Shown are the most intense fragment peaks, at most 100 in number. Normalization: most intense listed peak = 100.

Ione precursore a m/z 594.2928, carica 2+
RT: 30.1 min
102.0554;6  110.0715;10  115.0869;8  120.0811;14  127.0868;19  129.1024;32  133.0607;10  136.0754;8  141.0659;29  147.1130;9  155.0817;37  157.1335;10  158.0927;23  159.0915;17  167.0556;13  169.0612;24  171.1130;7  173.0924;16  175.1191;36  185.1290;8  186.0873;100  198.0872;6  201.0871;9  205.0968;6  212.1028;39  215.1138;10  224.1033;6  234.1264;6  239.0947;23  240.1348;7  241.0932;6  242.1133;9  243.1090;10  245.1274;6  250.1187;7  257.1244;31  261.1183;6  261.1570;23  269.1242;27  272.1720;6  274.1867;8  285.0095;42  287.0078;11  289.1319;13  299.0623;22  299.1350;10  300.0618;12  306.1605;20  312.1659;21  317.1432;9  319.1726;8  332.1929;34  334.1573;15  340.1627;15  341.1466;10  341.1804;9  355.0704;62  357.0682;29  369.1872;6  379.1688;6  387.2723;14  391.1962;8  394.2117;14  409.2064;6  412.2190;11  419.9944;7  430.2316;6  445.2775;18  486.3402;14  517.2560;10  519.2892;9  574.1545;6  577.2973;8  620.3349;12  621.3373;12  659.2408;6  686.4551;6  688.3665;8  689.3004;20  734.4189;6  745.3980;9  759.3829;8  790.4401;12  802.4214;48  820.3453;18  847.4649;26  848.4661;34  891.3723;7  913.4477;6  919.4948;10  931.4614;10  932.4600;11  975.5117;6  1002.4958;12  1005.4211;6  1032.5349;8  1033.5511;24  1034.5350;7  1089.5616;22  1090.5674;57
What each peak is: 147.1130 is y1 +K | 261.1570 is y3 +GG | 332.1929 is y4 +A | 445.2775 is y5 +L | 745.3980 is y8 +GGW | 802.4214 is y9 +G | 931.4614 is y10 +E | 1002.4958 is y11 +A | 186.0873 is b2 +AN | 257.1244 is b3 +A | 129.1024 is y1-18 | 913.4477 is y10-18 | 169.0612 is b2-17 | 158.0927 is a2 | 102.0554 is immonium E | 159.0915 is immonium W | 932.4600 is y10 M+1
Interpretation: ANAEGGGWLAGGK
Assignment confidence: 0.99
Lower-ranked matches: nothing close
PTMs: none
Molecular formula: C51H78N16O17
Error: -1.7 ppm
Bonds covered: 8 of 12
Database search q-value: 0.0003
Organism: Chlamydomonas reinhardtii
Observed mass: 1186.571 Da
Residues the ladder does not order: A1-N2, G6-W8
Probably mixed in: LANAMGDMNPR (2+, m/z 595.28): 175.1191 is y1 | 185.1290 is b2 | 272.1720 is y2 | 517.2560 is y4 | 689.3004 is y6 | 820.3453 is y7 | 1005.4211 is y9

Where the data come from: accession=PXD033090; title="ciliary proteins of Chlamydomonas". The sample derives from Chlamydomonas reinhardtii. Recorded for this sample: strain: 21gr (CC-1690, mt+); genotype: wild type; material: cilia. Proteolysis was carried out with trypsin. Fragmentation: HCD; instrument: Q Exactive HF.